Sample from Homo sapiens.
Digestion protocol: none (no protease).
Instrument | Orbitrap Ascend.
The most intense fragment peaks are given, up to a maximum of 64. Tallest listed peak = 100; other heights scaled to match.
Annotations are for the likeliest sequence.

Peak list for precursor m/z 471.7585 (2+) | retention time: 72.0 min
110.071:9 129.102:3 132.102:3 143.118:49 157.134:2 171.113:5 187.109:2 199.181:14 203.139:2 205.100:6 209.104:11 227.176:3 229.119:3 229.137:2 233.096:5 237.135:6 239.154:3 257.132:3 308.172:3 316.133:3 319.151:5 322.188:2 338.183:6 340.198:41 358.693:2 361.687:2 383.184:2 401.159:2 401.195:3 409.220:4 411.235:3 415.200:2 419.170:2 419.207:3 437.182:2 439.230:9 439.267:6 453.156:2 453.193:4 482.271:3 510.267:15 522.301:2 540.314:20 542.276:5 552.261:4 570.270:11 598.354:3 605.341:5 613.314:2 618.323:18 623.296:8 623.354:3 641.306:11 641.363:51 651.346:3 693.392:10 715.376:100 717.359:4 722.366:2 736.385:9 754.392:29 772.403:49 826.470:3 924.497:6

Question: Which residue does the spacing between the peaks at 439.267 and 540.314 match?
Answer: The residue mass of threonine (T) is 101.048, which matches the gap of 101.047.

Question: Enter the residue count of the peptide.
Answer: Its length is 9 residues.

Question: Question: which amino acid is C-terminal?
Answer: L/I = leucine or isoleucine.

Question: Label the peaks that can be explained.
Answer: 132.10: y1 | 203.14: y2 | 340.20: y3 | 439.27: y4 | 540.31: y5 | 641.36: y6 | 772.40: y7 | 171.11: b2 | 322.19: y3-H2O | 522.30: y5-H2O | 623.35: y6-H2O | 754.39: y7-H2O | 722.37: b7-H2O | 361.69: b7-H2O²⁺ | 143.12: a2 | 205.10: internal MT-CO | 209.10: internal HA | 233.10: internal MT | 237.14: internal VH | 308.17: internal VHA | 338.18: internal TVH | 409.22: internal TVHA | 439.23: internal TTVH | 110.07: imm(H)

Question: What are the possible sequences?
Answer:
- GLMTTVHAI - secure, 99%